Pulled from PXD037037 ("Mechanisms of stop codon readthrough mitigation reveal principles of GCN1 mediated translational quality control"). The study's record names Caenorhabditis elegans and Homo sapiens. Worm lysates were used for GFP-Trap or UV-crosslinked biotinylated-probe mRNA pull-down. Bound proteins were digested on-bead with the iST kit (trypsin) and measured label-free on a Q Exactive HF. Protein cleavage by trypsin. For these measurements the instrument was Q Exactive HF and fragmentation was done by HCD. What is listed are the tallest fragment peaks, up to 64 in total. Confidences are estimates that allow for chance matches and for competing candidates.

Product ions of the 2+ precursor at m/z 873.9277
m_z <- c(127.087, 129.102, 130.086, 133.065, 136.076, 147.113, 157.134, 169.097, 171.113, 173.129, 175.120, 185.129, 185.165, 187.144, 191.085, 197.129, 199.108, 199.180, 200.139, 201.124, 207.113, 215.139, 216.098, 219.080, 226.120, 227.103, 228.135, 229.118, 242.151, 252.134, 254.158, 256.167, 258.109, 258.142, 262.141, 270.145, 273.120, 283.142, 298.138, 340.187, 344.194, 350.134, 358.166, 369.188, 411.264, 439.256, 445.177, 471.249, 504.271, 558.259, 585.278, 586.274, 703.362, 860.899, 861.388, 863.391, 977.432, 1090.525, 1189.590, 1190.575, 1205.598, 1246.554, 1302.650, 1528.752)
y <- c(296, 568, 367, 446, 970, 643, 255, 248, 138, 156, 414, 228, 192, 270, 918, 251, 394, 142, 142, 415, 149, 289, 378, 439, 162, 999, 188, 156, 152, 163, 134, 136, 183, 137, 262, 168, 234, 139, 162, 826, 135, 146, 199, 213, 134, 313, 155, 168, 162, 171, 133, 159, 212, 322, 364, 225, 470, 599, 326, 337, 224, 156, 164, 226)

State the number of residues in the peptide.
Residues: 15.

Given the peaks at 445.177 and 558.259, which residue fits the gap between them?
Between the peaks lies a gap of 113.082, matching leucine or isoleucine (L/I), for which the residue mass is 113.084.

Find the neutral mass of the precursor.
The calculation (m/z − 1.00728) × 2 returns 1745.841 Da.

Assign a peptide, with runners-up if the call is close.
M(+15.99)APELVLNC(+57.02)AQEIDK (near certain, 99%)

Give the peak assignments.
129.102  y1-H2O
130.086  y1-NH3
147.113  y1
191.085  a2
219.080  b2
252.134  b3-CH4SO
262.141  y2
298.138  internal APE
340.187  internal PEL
439.256  internal PELV
445.177  b4
504.271  y4
558.259  b5
703.362  y6
863.391  y7
977.432  y8
1090.525  y9
1189.590  y10
1302.650  y11
1528.752  y13

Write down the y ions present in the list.
y1, y2, y4, y6, y7, y8, y9, y10, y11 and y13.

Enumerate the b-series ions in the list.
b2, b4 and b5.

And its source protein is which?
Golgi apparatus protein 1 homolog (F14E5.2, Q19459, Caenorhabditis elegans), residues 371 to 385.